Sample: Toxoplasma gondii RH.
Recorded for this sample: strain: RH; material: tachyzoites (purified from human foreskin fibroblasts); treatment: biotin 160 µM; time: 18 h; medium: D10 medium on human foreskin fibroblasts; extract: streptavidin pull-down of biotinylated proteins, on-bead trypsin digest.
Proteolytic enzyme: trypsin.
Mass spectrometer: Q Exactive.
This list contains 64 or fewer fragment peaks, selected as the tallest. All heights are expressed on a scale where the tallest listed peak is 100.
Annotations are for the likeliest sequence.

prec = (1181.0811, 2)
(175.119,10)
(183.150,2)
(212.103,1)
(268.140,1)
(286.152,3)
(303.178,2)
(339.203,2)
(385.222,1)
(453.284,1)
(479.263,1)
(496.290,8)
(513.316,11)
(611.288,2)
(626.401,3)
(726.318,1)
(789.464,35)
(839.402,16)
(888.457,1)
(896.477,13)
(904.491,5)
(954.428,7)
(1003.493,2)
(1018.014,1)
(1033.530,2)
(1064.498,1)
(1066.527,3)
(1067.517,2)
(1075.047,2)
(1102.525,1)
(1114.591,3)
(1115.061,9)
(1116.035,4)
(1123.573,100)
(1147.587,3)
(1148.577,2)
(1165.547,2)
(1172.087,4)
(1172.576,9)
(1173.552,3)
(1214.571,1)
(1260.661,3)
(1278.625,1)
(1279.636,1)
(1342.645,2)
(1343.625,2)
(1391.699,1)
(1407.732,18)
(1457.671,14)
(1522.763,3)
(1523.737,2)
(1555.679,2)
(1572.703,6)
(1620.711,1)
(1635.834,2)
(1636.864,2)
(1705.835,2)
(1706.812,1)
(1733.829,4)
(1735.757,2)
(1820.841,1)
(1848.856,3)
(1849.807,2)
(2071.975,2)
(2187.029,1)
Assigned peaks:
- 175.12: y(1)
- 212.10: internal PN
- 286.15: y(2)-NH3
- 303.18: y(2)
- 339.20: internal PIQ
- 385.22: internal DRI
- 496.29: y(4)-NH3
- 513.32: y(4)
- 611.29: internal PNAGDR
- 626.40: y(5)
- 726.32: b(7)
- 789.46: y(6)
- 839.40: b(8)
- 896.48: y(14) 2+
- 904.49: y(7)
- 954.43: b(9)
- 1018.01: y(17) 2+
- 1033.53: y(8)
- 1066.53: y(18)-NH3 2+
- 1075.05: y(18) 2+
- 1115.06: y(19)-NH3 2+
- 1123.57: y(19) 2+
- 1147.59: y(9)
- 1172.09: parent-H2O 2+
- 1172.58: parent-NH3 2+
- 1214.57: b(11)
- 1260.66: y(10)
- 1407.73: y(11)
- 1457.67: b(13)
- 1522.76: y(12)
- 1555.68: b(14)-NH3
- 1572.70: b(14)
- 1635.83: y(13)
- 1735.76: b(15)
- 1820.84: a(16)
- 1848.86: b(16)
- 2187.03: b(19)
Plausible peptides:
- DPNAGDRIDFINEDYLPIQR 99%
PTMs: none; Elemental formula: C103H157N29O35; Calculated mass: 2360.1397 Da; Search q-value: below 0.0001; Order taken from the database: A4-D6, P17-I18